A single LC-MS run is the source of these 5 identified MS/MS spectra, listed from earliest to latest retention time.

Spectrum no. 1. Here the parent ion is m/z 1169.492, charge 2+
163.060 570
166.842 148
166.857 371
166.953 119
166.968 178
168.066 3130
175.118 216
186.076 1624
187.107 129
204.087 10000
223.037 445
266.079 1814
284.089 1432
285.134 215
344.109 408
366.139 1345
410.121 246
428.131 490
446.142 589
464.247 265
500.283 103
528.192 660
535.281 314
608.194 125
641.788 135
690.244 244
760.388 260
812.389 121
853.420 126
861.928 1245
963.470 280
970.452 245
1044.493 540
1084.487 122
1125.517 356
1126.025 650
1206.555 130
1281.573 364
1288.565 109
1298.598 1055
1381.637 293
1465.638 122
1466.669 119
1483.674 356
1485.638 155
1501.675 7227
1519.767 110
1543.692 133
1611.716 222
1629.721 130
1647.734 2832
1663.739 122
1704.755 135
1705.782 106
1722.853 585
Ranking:
1. DVN[+1038.3751]GTNYASTTR isolated at M+1 [90%]
Mods: an N-glycan of composition HexNAc2Hex3Fuc1 on N3
Chemical formula: C92H149N19O51
Precursor neutral mass: 2336.969 Da (M+1 peak)
Fragment assignments: 168.066 HexNAc-2H2O, 175.118 y1, 186.076 HexNAc-H2O, 187.107 a2, 204.087 HexNAc, 366.139 HexHexNAc, 464.247 y4, 528.192 Hex2HexNAc, 535.281 y5, 812.389 y7, 970.452 y9, 1084.487 y10, 1298.598 Y0, 1501.675 Y1, 1647.734 Y1+Fuc, 1704.755 Y2

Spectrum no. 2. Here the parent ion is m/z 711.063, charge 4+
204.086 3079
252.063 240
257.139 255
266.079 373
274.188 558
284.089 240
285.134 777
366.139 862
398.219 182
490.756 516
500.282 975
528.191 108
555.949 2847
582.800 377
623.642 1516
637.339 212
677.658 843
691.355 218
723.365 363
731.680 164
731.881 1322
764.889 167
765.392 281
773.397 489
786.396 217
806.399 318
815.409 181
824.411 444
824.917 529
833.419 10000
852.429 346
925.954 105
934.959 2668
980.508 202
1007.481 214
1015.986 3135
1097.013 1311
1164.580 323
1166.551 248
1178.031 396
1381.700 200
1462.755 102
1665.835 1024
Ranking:
1. HFIN[+1378.4757]VTNHPEVR [90%]
Mods: an N-glycan of composition HexNAc2Hex6 on N4
Chemical formula: C117H185N23O58
Precursor neutral mass: 2840.223 Da
Fragment assignments: 204.086 HexNAc, 257.139 a2, 274.188 y2, 285.134 b2, 366.139 HexHexNAc, 398.219 b3, 500.282 y4, 528.191 Hex2HexNAc, 555.949 Y1^3, 623.642 Y2^3, 637.339 y5, 677.658 Y3^3, 731.680 Y4^3, 731.881 Y0^2, 833.419 Y1^2, 852.429 y7, 934.959 Y2^2, 1015.986 Y3^2, 1097.013 Y4^2, 1178.031 Y5^2, 1462.755 Y0, 1665.835 Y1

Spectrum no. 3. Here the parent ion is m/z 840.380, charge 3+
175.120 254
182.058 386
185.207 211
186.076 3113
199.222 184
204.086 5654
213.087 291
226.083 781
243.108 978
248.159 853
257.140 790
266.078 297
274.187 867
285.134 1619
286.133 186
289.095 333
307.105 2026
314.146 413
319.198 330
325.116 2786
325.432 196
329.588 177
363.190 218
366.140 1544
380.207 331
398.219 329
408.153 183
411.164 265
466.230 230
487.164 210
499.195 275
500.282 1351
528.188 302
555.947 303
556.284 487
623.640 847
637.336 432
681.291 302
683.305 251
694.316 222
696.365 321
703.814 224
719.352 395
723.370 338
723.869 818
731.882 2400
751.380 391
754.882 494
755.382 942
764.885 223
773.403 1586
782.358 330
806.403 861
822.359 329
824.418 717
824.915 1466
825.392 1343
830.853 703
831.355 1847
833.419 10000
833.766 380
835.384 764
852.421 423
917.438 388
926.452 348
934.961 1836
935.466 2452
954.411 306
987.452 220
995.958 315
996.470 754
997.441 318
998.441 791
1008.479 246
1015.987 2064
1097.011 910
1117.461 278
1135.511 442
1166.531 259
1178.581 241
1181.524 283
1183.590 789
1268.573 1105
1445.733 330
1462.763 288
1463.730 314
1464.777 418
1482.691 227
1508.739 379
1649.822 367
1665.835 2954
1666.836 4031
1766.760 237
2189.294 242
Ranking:
1. HFIN[+1054.3700]VTNHPEVR isolated at M+2 [90%]
Mods: an N-glycan of composition HexNAc2Hex4 on N4
Chemical formula: C105H165N23O48
Precursor neutral mass: 2518.118 Da (M+2 peak)
Fragment assignments: 175.120 y1, 186.076 HexNAc-H2O, 204.086 HexNAc, 257.140 a2, 274.187 y2, 285.134 b2, 366.140 HexHexNAc, 380.207 b3-H2O, 398.219 b3, 500.282 y4, 528.188 Hex2HexNAc, 555.947 Y1^3, 556.284 Y1^3+i, 623.640 Y2^3, 637.336 y5, 731.882 Y0^2, 751.380 y6, 833.419 Y1^2, 852.421 y7, 934.961 Y2^2, 935.466 Y2^2+i, 1015.987 Y3^2, 1097.011 Y4^2, 1462.763 Y0, 1665.835 Y1, 1666.836 Y1+i

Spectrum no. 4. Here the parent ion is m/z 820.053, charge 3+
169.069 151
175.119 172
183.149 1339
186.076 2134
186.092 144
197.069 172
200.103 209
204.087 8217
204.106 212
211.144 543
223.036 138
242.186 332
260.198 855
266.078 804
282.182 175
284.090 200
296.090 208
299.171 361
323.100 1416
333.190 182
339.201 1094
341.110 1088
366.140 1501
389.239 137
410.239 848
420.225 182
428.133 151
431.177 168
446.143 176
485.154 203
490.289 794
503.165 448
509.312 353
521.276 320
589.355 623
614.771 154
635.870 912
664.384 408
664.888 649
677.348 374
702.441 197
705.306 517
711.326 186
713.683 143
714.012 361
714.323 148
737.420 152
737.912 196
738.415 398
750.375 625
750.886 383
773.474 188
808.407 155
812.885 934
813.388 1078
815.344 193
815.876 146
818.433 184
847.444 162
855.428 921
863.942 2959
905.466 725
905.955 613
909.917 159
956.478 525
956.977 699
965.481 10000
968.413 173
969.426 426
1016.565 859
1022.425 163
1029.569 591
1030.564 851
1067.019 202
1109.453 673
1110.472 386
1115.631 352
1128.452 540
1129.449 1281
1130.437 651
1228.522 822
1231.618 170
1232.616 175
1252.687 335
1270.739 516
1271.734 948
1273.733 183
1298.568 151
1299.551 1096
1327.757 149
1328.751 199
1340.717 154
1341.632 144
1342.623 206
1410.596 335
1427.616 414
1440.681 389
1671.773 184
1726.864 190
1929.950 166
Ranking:
1. LN[+730.2644]C[+57.0215]SHVNEAIVTEIK isolated at M+1 [90%]
Mods: an N-glycan of composition HexNAc2Hex2 on N2 and carbamidomethylation on C3
Chemical formula: C101H169N23O45S
Precursor neutral mass: 2457.137 Da (M+1 peak)
Fragment assignments: 186.076 HexNAc-H2O, 204.087 HexNAc, 242.186 y2-H2O, 260.198 y2, 366.140 HexHexNAc, 389.239 y3, 490.289 y4, 589.355 y5, 702.441 y6, 711.326 b6, 750.375 y13^2, 773.474 y7, 863.942 Y0^2, 965.481 Y1^2, 1016.565 y9, 1067.019 Y2^2, 1115.631 y10, 1252.687 y11, 1726.864 Y0, 1929.950 Y1

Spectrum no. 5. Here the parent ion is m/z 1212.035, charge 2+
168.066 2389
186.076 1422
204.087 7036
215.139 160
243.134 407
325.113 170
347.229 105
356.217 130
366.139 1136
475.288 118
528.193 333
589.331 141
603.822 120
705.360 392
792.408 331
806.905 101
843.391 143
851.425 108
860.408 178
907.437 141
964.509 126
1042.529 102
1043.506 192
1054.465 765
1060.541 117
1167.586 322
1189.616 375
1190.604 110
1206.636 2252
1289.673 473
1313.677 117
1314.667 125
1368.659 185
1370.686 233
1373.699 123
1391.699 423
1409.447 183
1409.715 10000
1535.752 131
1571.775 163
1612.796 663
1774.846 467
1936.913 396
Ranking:
1. LELFDN[+1216.4229]QSIK [90%]
Mods: an N-glycan of composition HexNAc2Hex5 on N6
Chemical formula: C100H163N15O53
Precursor neutral mass: 2422.055 Da
Fragment assignments: 168.066 HexNAc-2H2O, 186.076 HexNAc-H2O, 204.087 HexNAc, 215.139 a2, 243.134 b2, 347.229 y3, 356.217 b3, 366.139 HexHexNAc, 475.288 y4, 528.193 Hex2HexNAc, 589.331 y5, 603.822 Y0^2, 705.360 Y1^2, 806.905 Y2^2, 843.391 b7-NH3, 851.425 y7, 860.408 b7, 964.509 y8, 1043.506 b9-NH3, 1206.636 Y0, 1409.715 Y1, 1612.796 Y2, 1774.846 Y3, 1936.913 Y4

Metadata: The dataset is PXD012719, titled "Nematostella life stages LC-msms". The material is from Nematostella vectensis. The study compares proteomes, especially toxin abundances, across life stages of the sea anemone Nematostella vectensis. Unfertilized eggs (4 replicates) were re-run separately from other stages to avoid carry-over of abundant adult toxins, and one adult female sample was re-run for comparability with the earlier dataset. Eggs dejellied with cysteine; lysis in 8 M urea/ammonium bicarbonate, DTT/iodoacetamide, trypsin digestion, C18 StageTip desalting; nanoUHPLC 180-min gradient on 50 cm PepMap C18, Q Exactive Plus, data-dependent top-15 HCD. The digesting enzyme was trypsin. Fragmentation used: HCD.